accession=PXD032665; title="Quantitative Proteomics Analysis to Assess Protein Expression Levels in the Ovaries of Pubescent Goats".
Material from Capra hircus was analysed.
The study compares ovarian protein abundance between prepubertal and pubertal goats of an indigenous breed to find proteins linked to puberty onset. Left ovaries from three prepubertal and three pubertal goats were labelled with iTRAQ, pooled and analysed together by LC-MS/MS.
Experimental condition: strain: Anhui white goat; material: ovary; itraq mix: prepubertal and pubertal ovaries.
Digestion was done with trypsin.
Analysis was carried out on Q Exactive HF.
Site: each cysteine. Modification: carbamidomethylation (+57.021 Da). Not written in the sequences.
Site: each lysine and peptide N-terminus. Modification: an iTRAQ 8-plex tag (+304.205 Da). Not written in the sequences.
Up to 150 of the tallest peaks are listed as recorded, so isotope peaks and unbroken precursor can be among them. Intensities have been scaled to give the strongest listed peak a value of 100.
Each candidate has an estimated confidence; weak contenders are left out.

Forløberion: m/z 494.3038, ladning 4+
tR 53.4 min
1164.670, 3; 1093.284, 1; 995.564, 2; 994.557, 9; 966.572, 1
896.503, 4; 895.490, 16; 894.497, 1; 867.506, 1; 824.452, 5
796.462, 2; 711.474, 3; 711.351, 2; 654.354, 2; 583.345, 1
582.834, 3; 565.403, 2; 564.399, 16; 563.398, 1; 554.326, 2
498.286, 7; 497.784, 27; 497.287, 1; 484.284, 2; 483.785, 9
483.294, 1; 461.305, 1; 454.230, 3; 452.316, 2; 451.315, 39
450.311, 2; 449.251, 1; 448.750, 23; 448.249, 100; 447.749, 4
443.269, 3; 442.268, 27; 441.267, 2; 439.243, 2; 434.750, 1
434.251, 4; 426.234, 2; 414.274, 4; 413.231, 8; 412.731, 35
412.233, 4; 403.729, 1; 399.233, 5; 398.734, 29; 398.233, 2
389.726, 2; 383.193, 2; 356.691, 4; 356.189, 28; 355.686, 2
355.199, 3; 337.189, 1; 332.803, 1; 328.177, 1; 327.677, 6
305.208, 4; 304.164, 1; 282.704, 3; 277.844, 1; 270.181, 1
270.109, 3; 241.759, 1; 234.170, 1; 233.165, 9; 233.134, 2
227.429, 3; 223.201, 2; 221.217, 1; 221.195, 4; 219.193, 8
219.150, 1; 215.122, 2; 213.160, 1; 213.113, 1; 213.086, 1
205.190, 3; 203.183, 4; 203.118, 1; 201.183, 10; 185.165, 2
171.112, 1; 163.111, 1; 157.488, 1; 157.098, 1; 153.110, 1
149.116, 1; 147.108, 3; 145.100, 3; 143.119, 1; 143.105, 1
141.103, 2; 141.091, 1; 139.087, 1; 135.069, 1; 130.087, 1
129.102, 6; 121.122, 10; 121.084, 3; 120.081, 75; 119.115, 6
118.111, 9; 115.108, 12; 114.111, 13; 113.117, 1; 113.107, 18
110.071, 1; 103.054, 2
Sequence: HPDGIAVIGVFLK
Posterior probability: 99%
Mods: only the fixed ones
Elemental formula: C79[13C]14H152N22[15N]2O22
Monoisotopic mass: 1973.1923 Da
Error: -3.2 ppm
Cleavages seen: 11 of 12
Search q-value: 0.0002
Neutral mass: 1973.186 Da
Peak labels: 110.071 = H immonium, 113.107 = reporter ion, 113.117 = reporter ion, 114.111 = reporter ion, 115.108 = reporter ion, 118.111 = reporter ion, 119.115 = reporter ion, 121.122 = reporter ion, 129.102 = internal-GV-CO, 157.098 = internal-GV, 171.112 = internal-GI, 185.165 = internal-VI-CO, 213.086 = internal-PD, 213.160 = internal-VI, 270.109 = internal-PDG, 270.181 = internal-VIG, 282.704 = y2^2+, 304.164 = internal-GVF, 327.677 = b3^2+, 328.177 = b3^2+ isotope, 356.189 = b4^2+, 356.691 = b4^2+ isotope, 383.193 = internal-PDGI, 403.729 = b5-H2O^2+, 412.731 = b5^2+, 413.231 = b5^2+ isotope, 414.274 = a1, 439.243 = b6-H2O^2+, 442.268 = b1, 443.269 = b1 isotope, 448.249 = b6^2+, 448.750 = b6^2+ isotope, 449.251 = b6^2+ 2nd isotope, 451.315 = y1, 452.316 = y1 isotope, 454.230 = internal-PDGIA, 497.784 = b7^2+, 498.286 = b7^2+ isotope, 554.326 = b8^2+, 564.399 = y2, 565.403 = y2 isotope, 582.834 = b9^2+, 654.354 = b3, 711.474 = y3, 796.462 = a5, 824.452 = b5, 895.490 = b6, 994.557 = b7, 995.564 = b7 isotope, 1164.670 = b9